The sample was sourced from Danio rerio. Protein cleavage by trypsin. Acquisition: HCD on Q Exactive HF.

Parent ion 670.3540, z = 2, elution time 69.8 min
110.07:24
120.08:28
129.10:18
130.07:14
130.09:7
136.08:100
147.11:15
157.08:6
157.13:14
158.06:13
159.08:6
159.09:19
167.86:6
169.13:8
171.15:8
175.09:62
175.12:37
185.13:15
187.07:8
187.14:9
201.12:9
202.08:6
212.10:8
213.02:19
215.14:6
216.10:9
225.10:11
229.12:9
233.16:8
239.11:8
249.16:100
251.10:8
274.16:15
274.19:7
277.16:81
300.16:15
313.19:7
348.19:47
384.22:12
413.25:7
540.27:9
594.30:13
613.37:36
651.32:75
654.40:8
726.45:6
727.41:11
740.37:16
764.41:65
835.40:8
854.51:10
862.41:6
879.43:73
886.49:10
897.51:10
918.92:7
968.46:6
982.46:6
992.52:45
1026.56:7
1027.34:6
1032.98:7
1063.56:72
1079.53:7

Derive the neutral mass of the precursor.
1338.693 Da; that is (m/z − 1.00728) times 2.

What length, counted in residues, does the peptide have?
Residue count: 12.

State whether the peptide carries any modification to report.
No modifications to list.

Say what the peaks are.
136.08 = imm(Y), 249.16 = a2, 277.16 = b2, 651.32 = y6, 879.43 = y8, 1063.56 = y10, 764.41 = y7, 348.19 = b3, 992.52 = y9, 175.12 = y1, 120.08 = imm(F), 185.13 = int. LA, 300.16 = int. ALD, 157.13 = int. LA-CO, 594.30 = y5, 201.12 = int. LD-CO, 216.10 = int. TN, 229.12 = int. LD, 862.41 = y8-NH3, 159.08 = int. GT

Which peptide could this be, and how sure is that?
  YLALDLGGTNFR	very strong